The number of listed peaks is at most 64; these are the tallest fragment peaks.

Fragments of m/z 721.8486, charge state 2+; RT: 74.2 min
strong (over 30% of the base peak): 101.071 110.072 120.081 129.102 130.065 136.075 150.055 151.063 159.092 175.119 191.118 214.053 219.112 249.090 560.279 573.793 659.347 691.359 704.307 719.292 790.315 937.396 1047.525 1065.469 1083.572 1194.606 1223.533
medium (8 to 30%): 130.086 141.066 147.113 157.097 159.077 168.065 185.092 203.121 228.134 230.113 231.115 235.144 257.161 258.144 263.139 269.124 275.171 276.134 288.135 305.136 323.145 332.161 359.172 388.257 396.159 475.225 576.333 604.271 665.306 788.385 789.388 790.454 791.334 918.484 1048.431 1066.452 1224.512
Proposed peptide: TM(+15.99)FEQVDSTLQK
Certainty: almost certain, 99%
Lower-ranked matches: n/a
Error: +4.7 ppm; Intensity explained: 30%; Backbone bonds with an ion: 8 of 11; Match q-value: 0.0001; Observed mass: 1441.683 Da
Identified fragments: 147.113 -> y1; 275.171 -> y2; 388.257 -> y3; 576.333 -> y5; 691.359 -> y6; 918.484 -> y8; 1047.525 -> y9; 1194.606 -> y10; 249.090 -> b2; 396.159 -> b3; 129.102 -> y1-H2O; 130.086 -> y1-NH3; 257.161 -> y2-H2O; 258.144 -> y2-NH3; 185.092 -> b2-CH4SO; 332.161 -> b3-CH4SO; 101.071 -> Q immonium; 120.081 -> F immonium
Further peaks fit a co-eluting peptide: AFGTQFADENGER [z=2] - 175.119 -> y1; 219.112 -> b2; 276.134 -> b3; 475.225 -> y4; 604.271 -> y5; 719.292 -> y6; 937.396 -> y8; 1223.533 -> y11

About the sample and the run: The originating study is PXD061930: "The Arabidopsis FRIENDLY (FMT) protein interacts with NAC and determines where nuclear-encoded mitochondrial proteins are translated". Sampled organism(s): Arabidopsis thaliana. Experimental condition: material: seedlings; time: 8 days growth, 6 h biotin labelling; medium: liquid medium; extract: streptavidin-purified biotinylated proteins, on-bead trypsin digest. Protease: trypsin. The spectra were recorded on Q Exactive Plus.